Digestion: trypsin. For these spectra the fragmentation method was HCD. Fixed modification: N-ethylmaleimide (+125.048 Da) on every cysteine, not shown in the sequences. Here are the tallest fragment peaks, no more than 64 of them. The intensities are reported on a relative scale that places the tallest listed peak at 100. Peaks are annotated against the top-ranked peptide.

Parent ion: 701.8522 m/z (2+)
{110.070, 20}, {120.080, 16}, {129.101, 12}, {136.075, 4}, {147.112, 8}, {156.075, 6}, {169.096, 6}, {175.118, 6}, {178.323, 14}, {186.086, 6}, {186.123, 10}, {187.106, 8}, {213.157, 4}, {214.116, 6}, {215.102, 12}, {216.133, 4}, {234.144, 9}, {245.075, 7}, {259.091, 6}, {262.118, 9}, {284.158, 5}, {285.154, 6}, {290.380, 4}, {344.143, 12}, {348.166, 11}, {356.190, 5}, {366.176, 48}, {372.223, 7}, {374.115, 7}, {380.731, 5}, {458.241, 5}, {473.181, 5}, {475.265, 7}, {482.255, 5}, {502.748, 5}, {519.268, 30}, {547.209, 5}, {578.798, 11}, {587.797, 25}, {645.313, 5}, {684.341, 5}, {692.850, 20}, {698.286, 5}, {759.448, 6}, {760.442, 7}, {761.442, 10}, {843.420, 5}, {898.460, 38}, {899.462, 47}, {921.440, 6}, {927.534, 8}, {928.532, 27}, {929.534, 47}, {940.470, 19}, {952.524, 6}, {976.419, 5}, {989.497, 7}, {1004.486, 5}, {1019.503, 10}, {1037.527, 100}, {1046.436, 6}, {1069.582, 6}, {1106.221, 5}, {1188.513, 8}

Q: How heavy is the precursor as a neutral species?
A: Subtract 1.00728 from the m/z and multiply the result by 2: 1401.690 Da.

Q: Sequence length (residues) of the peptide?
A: 12 residues in total.

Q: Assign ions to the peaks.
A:
147.112,y1
234.144,y2
482.255,y4
843.420,y7
940.470,y8
1037.527,y9
519.268,y9++
587.797,y10++
645.313,y11++
366.176,b3
921.440,b8
129.101,y1-H2O
216.133,y2-H2O
356.190,y6-NH3++
348.166,b3-H2O
1004.486,b9-H2O
502.748,b9-H2O++
692.850,prec-H2O++
110.070,imm H
120.080,imm F

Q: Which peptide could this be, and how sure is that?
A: LDHPPDFVTFSK
Chance of being right: 99%

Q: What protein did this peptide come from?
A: 4-aminobutyrate aminotransferase (FGENESH: predicted gene_8.189, A0A0K3CHQ2, Rhodotorula toruloides), residues 353 to 364 (not unique: other genes encoding it, 3).

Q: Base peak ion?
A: For m/z 1037.527, the assignment is y9: the last 9 residues (PPDFVTFSK), charge 1+.